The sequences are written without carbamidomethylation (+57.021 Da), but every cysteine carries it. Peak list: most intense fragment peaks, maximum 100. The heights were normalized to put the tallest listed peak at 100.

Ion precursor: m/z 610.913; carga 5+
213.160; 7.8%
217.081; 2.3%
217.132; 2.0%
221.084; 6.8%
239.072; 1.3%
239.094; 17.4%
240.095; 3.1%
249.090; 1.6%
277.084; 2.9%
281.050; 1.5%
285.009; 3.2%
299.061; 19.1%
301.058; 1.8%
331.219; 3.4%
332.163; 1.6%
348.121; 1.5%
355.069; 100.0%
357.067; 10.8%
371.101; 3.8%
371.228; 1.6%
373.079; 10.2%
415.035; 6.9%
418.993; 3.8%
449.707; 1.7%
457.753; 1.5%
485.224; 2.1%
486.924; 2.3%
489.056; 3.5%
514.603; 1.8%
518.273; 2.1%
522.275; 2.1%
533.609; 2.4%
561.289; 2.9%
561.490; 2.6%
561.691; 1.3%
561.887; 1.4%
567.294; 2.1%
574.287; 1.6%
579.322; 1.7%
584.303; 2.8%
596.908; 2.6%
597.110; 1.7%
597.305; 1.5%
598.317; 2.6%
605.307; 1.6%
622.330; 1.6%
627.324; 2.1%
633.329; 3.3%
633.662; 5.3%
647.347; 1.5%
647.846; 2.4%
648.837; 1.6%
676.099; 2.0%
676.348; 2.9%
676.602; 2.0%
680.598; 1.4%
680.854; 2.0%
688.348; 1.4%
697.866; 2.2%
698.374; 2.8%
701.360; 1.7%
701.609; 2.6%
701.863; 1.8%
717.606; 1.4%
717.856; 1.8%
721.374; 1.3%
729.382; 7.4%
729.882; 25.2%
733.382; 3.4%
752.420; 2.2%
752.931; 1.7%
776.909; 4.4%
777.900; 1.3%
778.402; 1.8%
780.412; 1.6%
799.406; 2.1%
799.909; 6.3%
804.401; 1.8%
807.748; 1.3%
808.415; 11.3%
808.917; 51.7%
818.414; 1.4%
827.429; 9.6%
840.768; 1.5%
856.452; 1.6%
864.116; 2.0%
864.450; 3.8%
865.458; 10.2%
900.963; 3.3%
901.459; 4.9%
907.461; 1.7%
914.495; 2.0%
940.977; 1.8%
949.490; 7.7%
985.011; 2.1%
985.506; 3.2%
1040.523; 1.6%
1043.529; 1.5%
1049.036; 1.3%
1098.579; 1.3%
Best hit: unidentified

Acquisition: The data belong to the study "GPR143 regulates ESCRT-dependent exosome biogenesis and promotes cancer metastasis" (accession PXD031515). organism=Homo sapiens. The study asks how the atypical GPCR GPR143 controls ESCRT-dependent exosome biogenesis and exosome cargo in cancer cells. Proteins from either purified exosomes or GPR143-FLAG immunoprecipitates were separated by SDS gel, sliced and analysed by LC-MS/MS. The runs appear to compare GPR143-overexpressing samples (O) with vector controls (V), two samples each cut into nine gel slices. The measurements were made on Q Exactive.